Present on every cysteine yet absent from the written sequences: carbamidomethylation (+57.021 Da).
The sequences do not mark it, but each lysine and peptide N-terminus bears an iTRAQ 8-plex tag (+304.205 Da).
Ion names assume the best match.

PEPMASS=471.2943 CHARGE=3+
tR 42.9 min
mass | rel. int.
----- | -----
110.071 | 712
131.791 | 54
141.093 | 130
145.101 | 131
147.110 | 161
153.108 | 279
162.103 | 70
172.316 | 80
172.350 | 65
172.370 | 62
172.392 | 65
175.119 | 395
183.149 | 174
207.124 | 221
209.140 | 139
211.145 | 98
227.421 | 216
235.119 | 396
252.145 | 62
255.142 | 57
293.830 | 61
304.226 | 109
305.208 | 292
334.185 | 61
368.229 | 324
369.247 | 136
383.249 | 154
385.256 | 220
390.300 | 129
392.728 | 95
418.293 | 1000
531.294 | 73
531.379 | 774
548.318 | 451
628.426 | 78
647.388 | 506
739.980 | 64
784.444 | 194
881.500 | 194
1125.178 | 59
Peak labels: 175.12 y1; 385.26 y3; 548.32 y4; 647.39 y5; 784.44 y6; 392.73 y6^2; 881.50 y7; 418.29 b1; 531.38 b2; 628.43 b3; 383.25 b4^2; 368.23 y3-NH3; 531.29 y4-NH3; 390.30 a1; 183.15 internal LP-CO; 207.12 internal PH-CO; 211.15 internal LP; 235.12 internal PH; 334.19 internal PHV; 110.07 Imm-H
Leading candidate: ILPHVYPIR [0.99]
Elemental formula: C61[13C]7H110N17[15N]O14
Theoretical neutral mass: 1410.8654 Da
Precursor error: -3.1 ppm
Intensity explained: 73%
Precursor neutral mass: 1410.861 Da
Order taken from the database: P7-I8

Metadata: Species of origin: Capra hircus. Sample conditions: strain: Anhui white goat; material: ovary; itraq mix: prepubertal and pubertal ovaries. Proteins were cut into peptides with trypsin. The experiment used Q Exactive HF as its mass spectrometer.